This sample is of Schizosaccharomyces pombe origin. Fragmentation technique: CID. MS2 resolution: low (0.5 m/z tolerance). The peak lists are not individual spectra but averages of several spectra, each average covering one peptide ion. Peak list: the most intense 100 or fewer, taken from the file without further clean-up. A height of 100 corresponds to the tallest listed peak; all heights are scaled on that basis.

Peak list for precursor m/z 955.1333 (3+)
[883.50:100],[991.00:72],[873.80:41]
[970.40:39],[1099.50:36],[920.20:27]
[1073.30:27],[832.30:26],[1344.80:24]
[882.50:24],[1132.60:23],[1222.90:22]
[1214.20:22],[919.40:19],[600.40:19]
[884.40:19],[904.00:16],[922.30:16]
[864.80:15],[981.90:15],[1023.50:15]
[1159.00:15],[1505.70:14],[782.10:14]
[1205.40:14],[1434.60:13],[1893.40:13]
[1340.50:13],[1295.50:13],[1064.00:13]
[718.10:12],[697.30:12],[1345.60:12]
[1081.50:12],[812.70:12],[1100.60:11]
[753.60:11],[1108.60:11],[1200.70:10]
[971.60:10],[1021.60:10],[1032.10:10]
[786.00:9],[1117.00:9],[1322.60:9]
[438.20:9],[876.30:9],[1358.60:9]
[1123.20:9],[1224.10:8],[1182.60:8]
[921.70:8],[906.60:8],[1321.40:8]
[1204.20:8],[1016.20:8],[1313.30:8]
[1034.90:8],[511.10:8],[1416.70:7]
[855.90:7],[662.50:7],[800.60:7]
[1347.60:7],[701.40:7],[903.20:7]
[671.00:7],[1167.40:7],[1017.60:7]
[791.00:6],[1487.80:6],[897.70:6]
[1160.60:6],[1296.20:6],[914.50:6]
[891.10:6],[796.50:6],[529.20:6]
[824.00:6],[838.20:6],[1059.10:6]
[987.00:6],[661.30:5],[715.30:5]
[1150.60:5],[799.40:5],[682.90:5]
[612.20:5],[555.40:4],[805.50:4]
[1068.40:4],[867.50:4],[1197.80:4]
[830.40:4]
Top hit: SLSLGATAVM[+15.9949]M[+15.9949]GGLLAGTTESPGEYYVR
Chance of being right: 90%
Modified residues: oxidation on M10 and oxidation on M11
Formula: C123H199N31O43S2
Matched intensity: 53%
Backbone bonds with an ion: 14 of 27
Protein: Inosine-5'-monophosphate dehydrogenase (gua1, O14344)
Organism: Schizosaccharomyces pombe
Annotated peaks:
y4: 600.40
y7: 883.50
y8: 970.40
y9: 1099.50
y10: 1200.70
y12: 1358.60
y13 2+: 715.30
b6: 529.20
b8: 701.40
b9: 800.60
b14 2+: 661.30
b15: 1434.60
b15 2+: 718.10
b16: 1505.70
b16 2+: 753.60
b17 2+: 782.10
b18 2+: 832.30
b21 2+: 991.00
b24 2+: 1132.60
b25 2+: 1214.20
b26 2+: 1295.50
y9-H2O: 1081.50
y10-H2O: 1182.60
y19-H2O 2+: 1023.50
y21-H2O 2+: 1108.60
y22-H2O 2+: 1159.00
b15-H2O: 1416.70
b16-H2O: 1487.80
b19-H2O 2+: 873.80
b23-H2O 2+: 1059.10
a10: 919.40
y7 M+1: 884.40
y8 M+1: 971.60
y9 M+1: 1100.60